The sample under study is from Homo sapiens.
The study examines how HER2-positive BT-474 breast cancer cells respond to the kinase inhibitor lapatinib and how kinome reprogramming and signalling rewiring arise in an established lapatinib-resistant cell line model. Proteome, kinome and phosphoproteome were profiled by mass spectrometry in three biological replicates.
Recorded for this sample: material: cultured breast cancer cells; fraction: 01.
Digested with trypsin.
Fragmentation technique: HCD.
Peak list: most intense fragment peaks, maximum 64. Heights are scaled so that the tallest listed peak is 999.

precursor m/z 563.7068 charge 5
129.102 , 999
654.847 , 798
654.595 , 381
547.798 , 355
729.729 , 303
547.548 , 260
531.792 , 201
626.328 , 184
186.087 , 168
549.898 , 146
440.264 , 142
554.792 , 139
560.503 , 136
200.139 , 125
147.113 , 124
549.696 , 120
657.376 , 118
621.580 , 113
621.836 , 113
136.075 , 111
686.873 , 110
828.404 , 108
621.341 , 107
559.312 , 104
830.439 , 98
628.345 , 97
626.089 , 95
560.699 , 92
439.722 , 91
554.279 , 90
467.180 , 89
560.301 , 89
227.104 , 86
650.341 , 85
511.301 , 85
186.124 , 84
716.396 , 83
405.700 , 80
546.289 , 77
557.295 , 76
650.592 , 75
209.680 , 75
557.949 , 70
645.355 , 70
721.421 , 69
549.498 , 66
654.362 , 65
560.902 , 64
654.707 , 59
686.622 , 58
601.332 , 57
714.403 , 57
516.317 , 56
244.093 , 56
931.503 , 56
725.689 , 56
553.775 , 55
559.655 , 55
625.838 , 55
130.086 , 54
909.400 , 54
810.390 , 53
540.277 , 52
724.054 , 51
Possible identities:
1) AKDQGKPEVGEYAKLEKINAEQQLK: near certain
Molecular formula: C123H204N34O41
Monoisotopic mass: 2813.4923 Da
Error: +1.9 ppm
Explained intensity: 41%
Cleavages seen: 13 of 24
Protein: Citron Rho-interacting kinase (CIT, O14578)
Organism: Homo sapiens
Neutral mass: 2813.498 Da
Annotation: y1-H2O at 129.102, y19³⁺ at 729.729, y24⁵⁺+2i at 549.898, parent-NH3⁵⁺+i at 560.503, b2 at 200.139, y1 at 147.113, y24⁵⁺+i at 549.696, y11²⁺ at 657.376, immonium Y at 136.075, y16³⁺ at 621.341, y14³⁺ at 559.312, y7 at 830.439, b6 at 628.345, parent-NH3⁵⁺+2i at 560.699, parent-NH3⁵⁺ at 560.301, y6 at 716.396, y5 at 645.355, y12²⁺ at 721.421, y24⁵⁺ at 549.498, y17³⁺ at 654.362, parent-NH3⁵⁺+3i at 560.902, y4 at 516.317, y16²⁺ at 931.503, y1-NH3 at 130.086, b20³⁺ at 724.054